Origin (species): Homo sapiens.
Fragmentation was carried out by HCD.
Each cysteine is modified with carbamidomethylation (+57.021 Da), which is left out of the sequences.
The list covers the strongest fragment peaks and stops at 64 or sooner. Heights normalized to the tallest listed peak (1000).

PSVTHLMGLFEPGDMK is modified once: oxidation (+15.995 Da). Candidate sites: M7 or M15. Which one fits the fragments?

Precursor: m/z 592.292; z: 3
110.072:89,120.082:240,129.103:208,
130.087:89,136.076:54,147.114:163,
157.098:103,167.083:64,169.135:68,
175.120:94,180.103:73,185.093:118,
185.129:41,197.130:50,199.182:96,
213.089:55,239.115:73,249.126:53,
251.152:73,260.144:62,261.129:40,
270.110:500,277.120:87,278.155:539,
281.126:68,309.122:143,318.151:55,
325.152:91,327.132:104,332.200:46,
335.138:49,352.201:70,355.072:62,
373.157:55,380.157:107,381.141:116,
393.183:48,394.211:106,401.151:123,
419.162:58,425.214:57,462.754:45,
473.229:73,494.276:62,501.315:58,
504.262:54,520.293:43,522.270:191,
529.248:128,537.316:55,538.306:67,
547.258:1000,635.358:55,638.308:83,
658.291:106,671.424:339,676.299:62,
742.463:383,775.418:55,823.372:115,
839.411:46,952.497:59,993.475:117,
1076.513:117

It sits on M7: PSVTHLM(+15.99)GLFEPGDMK. Ion(s) y(2) at 278.155, y(5) at 547.258 and y(9) at 993.475: match for M7, no match for M15.

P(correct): 0.99
Peaks accounted for:
- Imm-H, 110.07
- Imm-F, 120.08
- y(1)-H2O, 129.10
- y(1)-NH3, 130.09
- y(1), 147.11
- a(2), 157.10
- b(2)-H2O, 167.08
- b(2), 185.09
- int. TH, 239.12
- int. FE-CO, 249.13
- int. HL, 251.15
- y(2)-H2O, 260.14
- y(2)-NH3, 261.13
- int. PGD, 270.11
- int. FE, 277.12
- y(2), 278.16
- int. LM(+15.99)G, 318.15
- int. THL, 352.20
- y(3), 393.18
- int. PGDM, 401.15
- int. SVTH, 425.21
- a(5), 494.28
- b(5)-H2O, 504.26
- b(5), 522.27
- y(5)-H2O, 529.25
- y(5), 547.26
- b(6), 635.36
- y(6)-H2O, 658.29
- y(6), 676.30
- b(8)-CH4SO, 775.42
- y(7), 823.37
- b(8), 839.41
- b(9), 952.50
- y(9), 993.48
- y(10)-CH4SO, 1076.51